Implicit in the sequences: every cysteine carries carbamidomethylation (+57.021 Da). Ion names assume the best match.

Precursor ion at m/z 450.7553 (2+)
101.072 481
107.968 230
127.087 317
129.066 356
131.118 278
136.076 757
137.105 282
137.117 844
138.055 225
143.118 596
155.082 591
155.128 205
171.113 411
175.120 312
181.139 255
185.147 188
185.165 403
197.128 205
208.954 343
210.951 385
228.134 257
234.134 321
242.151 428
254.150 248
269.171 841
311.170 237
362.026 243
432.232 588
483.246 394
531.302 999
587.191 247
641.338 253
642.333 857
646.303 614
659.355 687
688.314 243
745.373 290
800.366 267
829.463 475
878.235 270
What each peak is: 101.072 (a2); 129.066 (b2); 136.076 (imm Y); 137.117 (y1-H2O); 143.118 (GL-CO internal); 155.128 (y1); 171.113 (GL internal); 228.134 (QV internal); 242.151 (b3); 269.171 (y2); 432.232 (y3); 531.302 (y4); 642.333 (y5-NH3); 659.355 (y5); 829.463 (y7)
Candidate: AGLQVYNK[Label:13C(6)15N(2)] [secure]
Molecular formula: C34[13C]6H65N9[15N]2O12; Monoisotopic mass: 899.4956 Da; Precursor error: +0.5 ppm; Cleavages seen: 7 of 7; Protein: CD59 glycoprotein (CD59, P13987); Position in protein: 56-63; Organism: Homo sapiens; Order not fixed by the main ion series: none

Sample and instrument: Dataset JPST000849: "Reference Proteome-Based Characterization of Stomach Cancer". Taxonomy: Homo sapiens. Quantitative proteomic characterization of stomach (gastric) cancer cell lines using a SILAC-labelled reference proteome as an internal standard. Several gastric cancer cell lines (SNU-1, SNU-5, SNU-16, MKN-45, MKN-74) were analysed with replicates and peptide fractionation. Recorded for this sample: strain: SNU-5; material: cells; health: stomach cancer; fraction: fraction 7. The digest was prepared with trypsin. Acquisition: HCD on Q Exactive.